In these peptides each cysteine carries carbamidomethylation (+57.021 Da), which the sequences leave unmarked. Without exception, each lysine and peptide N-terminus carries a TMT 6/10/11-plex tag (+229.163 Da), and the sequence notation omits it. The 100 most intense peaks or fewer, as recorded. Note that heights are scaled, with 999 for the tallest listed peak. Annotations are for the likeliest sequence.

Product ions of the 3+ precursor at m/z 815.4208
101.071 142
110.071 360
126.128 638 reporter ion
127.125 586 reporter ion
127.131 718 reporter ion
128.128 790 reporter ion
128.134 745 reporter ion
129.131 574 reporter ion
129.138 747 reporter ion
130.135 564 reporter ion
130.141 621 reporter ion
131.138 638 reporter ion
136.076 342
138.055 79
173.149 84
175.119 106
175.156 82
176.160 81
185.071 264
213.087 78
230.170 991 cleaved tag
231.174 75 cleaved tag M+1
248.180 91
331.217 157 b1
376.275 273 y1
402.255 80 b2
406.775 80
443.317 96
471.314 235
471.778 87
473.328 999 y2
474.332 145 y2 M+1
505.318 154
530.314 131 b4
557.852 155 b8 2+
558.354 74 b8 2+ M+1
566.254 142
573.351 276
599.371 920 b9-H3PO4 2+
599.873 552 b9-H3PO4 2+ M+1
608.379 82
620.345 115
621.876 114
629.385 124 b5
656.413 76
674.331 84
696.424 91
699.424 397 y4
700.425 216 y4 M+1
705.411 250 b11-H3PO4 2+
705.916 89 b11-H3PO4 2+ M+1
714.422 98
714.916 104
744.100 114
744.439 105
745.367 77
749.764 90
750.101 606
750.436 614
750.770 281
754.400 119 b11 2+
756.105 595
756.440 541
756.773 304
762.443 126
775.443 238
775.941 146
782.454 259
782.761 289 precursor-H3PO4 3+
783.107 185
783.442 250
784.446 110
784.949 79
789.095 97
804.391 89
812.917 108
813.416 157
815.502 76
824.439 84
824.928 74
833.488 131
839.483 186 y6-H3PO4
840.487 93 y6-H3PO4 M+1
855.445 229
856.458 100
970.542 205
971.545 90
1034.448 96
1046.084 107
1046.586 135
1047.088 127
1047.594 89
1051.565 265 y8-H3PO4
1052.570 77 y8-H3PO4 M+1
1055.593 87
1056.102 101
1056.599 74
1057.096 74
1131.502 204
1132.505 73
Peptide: TAGAVAGKT(ph)PDAS(ph)PEPK
How sure: 99%
Modified residues: phosphorylation on T9 and phosphorylation on S13
Calculated mass: 2443.2370 Da
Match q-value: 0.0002
Protein: 26S proteasome non-ATPase regulatory subunit 1 (Psmd1, O88761)
Residues: 303-319
Observed mass: 2443.241 Da
Residues the ladder does not order: G3-A4, A6-K8, T9-D11, A12-S13, P14-E15

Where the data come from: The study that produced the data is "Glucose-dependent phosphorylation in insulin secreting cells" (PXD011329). Sampled organism(s): Rattus norvegicus. Sample conditions: strain: INS-1E; material: cell lysate; medium: Krebs-Ringer bicarbonate HEPES buffer; extract: TiO2 phosphopeptide-enriched; multiplexed conditions: high glucose 16.7 mM and low glucose 2.5 mM at 5, 30 and 60 min. Digestion protease: trypsin. Acquisition was done on LTQ Orbitrap Elite.